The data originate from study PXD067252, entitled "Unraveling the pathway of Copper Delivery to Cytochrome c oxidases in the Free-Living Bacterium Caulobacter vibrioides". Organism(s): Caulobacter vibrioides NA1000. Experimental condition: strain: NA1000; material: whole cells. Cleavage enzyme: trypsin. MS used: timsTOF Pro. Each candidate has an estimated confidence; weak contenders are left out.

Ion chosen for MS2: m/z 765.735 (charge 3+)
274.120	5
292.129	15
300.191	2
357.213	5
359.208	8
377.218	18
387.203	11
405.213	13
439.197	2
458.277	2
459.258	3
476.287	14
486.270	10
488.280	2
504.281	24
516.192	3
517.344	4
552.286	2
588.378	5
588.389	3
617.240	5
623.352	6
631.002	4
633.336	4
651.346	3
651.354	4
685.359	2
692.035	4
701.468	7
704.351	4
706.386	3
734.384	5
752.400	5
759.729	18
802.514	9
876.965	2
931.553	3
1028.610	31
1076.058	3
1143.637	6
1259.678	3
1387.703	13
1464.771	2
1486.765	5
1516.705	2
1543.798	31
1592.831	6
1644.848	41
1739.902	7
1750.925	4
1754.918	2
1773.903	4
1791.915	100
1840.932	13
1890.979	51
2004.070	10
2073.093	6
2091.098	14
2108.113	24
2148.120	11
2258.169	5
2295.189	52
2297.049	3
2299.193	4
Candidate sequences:
1. FGSLVFTGVEDDPETLATLKR, very high, 99%
Calculated monoisotopic mass: 2294.1794 Da | Backbone bonds with an ion: 16 of 20 | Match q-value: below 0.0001 | Neutral mass: 2294.183 Da
Labelled peaks: y16 (1791.915) | parent (2295.189) | y17 (1890.979) | y15 (1644.848) | y14 (1543.798) | y9 (1028.610) | b5 (504.281) | parent-H2O(3+) (759.729) | a4 (377.218) | b3 (292.129) | a5 (476.287) | y19 (2091.098) | b4 (405.213) | y12 (1387.703) | y20 (2148.120) | b4-H2O (387.203) | b5-H2O (486.270) | y18 (2004.070) | y7 (802.514) | y6 (701.468) | a6 (623.352) | y10 (1143.637) | y19-H2O (2073.093) | y13 (1486.765) | b3-H2O (274.120) | internal GSLV (357.213) | b7-H2O (734.384) | y5 (588.378) | b7 (752.400) | b6-H2O (633.336) | b6 (651.354) | y4 (517.344) | y16-H2O (1773.903) | y8 (931.553) | internal SLV (300.191) | y12-H2O(2+) (685.359)